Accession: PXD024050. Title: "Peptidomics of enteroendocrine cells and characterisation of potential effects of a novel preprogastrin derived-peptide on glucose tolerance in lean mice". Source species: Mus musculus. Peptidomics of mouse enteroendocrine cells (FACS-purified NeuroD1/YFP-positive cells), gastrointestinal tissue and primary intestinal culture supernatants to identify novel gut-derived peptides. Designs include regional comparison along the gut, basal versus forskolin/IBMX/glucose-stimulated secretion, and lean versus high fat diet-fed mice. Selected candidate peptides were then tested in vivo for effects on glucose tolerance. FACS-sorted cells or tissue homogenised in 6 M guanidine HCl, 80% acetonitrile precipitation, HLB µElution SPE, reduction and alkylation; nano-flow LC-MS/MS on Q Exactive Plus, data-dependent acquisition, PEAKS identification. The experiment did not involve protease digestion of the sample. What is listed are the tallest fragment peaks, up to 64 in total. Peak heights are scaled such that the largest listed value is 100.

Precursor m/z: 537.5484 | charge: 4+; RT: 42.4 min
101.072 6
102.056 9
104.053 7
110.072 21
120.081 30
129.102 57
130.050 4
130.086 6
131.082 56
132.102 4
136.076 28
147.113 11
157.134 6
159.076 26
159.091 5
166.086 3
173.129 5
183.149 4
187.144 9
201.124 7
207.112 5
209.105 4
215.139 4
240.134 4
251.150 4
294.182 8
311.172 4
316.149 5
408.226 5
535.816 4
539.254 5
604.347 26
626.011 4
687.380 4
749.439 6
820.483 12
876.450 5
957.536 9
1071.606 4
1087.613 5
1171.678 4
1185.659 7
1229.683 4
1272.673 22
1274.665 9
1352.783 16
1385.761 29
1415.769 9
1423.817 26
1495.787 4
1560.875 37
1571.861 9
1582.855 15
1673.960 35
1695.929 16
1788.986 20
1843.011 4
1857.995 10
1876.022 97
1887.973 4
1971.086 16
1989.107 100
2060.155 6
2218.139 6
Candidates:
#1 SALSDLHAHKLRVDPVNFK	0.99
Modified residues: none; Theoretical neutral mass: 2146.1647 Da; Intensity explained: 69%; Cleavages seen: 12 of 18; Precursor neutral mass: 2146.164 Da; Residues whose order the peaks leave open: H9-D14, P15-V16
Peak assignments:
* 147.113 = y1 +K
* 294.182 = y2 +F
* 408.226 = y3 +N
* 604.347 = y5 +PV
* 1352.783 = y11
* 1423.817 = y12 +A
* 1560.875 = y13 +H
* 1673.960 = y14 +L
* 1788.986 = y15 +D
* 1876.022 = y16 +S
* 626.011 = y16^3
* 1989.107 = y17 +L
* 2060.155 = y18 +A
* 687.380 = y18^3
* 159.076 = b2 +SA
* 129.102 = y1-H2O
* 130.086 = y1-NH3
* 1857.995 = y16-H2O
* 1971.086 = y17-H2O
* 131.082 = a2
* 173.129 = internal-LS-CO
* 201.124 = internal-LS
* 209.105 = internal-HA
* 251.150 = internal-LH
* 311.172 = internal-PVN
* 316.149 = internal-LSD
* 110.072 = immonium H
* 120.081 = immonium F